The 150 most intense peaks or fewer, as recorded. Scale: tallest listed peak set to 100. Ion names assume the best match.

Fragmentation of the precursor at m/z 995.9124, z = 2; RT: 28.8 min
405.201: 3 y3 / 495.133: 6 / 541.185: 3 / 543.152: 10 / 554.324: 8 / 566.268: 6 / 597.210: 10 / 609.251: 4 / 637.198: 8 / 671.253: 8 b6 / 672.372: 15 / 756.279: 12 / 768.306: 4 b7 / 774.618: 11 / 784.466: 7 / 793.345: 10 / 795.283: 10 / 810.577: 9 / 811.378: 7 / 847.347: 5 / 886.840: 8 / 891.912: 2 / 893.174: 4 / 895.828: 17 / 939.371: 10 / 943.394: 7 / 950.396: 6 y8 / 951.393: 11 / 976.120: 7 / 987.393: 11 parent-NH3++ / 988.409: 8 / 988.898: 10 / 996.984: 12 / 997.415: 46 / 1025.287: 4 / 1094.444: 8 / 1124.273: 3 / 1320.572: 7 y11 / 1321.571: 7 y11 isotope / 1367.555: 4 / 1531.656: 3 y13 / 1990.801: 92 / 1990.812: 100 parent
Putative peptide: GQC(cam)NPNPC(cam)LNDGVC(cam)EEK - 0.90
Theoretical neutral mass: 1989.7979 Da
Intensity explained: 28%
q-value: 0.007
Stretches of unproven order: G1-N4, P5-N6, C8-L9, N10-C14, E15-K17

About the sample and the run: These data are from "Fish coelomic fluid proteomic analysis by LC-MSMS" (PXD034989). Protein digestion was performed with trypsin. The instrument used was timsTOF Pro.